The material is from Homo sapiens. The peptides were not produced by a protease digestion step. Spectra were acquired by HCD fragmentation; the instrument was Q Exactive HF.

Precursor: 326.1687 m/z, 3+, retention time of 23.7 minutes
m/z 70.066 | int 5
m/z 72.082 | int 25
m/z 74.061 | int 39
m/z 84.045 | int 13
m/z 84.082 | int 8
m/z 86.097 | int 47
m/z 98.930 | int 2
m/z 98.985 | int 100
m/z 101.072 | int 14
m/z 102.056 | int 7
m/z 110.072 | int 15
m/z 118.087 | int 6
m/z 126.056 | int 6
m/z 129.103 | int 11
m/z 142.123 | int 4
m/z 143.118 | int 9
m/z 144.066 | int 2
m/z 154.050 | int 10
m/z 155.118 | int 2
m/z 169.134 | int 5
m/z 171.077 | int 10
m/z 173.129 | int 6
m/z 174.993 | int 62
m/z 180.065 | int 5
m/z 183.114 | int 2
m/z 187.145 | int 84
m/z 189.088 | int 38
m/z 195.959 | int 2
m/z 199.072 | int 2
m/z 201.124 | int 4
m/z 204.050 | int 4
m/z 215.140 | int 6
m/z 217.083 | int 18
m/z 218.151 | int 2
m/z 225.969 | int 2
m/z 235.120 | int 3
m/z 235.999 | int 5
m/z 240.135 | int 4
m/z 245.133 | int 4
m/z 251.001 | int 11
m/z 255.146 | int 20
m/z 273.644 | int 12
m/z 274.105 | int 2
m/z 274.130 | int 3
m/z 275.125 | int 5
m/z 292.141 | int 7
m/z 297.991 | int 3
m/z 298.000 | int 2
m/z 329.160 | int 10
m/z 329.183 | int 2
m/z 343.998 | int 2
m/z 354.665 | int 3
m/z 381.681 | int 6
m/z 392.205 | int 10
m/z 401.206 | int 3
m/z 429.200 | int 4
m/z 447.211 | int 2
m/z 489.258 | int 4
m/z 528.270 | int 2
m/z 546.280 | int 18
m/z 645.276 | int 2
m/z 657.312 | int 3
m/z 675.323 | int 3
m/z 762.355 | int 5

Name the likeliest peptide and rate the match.
TLSEGPHHV
Estimated confidence: 0.99

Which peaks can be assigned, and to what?
a2 (187.145), imm(L/I) (86.097), a1 (74.061), internal SE-CO (189.088), imm(V) (72.082), y2 (255.146), internal SE (217.083), y5 (546.280), imm(H) (110.072), imm(E-H2O) (84.045), y5 2+ (273.644), y6-H2O 2+ (329.160), y3 (392.205), internal GPH (292.141), imm(E) (102.056), internal LS-CO (173.129), y7 2+ (381.681), b2 (215.140), y1 (118.087), imm(P) (70.066), internal HH (275.125), y7 (762.355), internal GPHH (429.200), internal LS (201.124), y4 (489.258), y4 2+ (245.133), y6 (675.323), y6-H2O (657.312), internal PH (235.120), internal SEG (274.105), internal SE-H2O (199.072), internal LS-H2O (183.114)

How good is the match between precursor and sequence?
Theory gives m/z 326.1664; the error is then +7.0 ppm.

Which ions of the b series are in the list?
b2.

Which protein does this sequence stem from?
Dynamin-like GTPase OPA1, mitochondrial (OPA1, O60313), residues 330 to 338.

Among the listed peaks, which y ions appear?
y1, y2, y3, y4, y5, y6 and y7.